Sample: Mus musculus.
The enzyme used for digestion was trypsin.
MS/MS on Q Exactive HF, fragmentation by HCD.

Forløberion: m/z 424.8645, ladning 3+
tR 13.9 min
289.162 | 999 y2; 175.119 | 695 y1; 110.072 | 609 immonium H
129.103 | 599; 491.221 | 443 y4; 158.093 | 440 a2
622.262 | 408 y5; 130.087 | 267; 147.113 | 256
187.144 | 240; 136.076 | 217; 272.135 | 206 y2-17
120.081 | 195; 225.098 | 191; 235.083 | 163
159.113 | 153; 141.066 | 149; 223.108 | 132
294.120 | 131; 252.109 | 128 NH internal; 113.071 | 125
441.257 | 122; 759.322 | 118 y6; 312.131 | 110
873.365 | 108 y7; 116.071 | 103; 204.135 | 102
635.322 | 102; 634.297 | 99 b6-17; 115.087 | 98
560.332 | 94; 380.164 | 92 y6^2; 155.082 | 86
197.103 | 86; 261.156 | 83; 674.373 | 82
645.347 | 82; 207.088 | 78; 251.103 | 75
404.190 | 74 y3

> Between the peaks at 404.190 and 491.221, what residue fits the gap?
The match is serine (S): gap 87.031, residue mass 87.032.

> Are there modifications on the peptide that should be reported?
No.

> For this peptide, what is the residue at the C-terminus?
Arginine [R].

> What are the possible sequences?
NATLNHMSDNR
Conf.: very high, 99%

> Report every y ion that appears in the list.
y1, y2, y3, y4, y5, y6 and y7.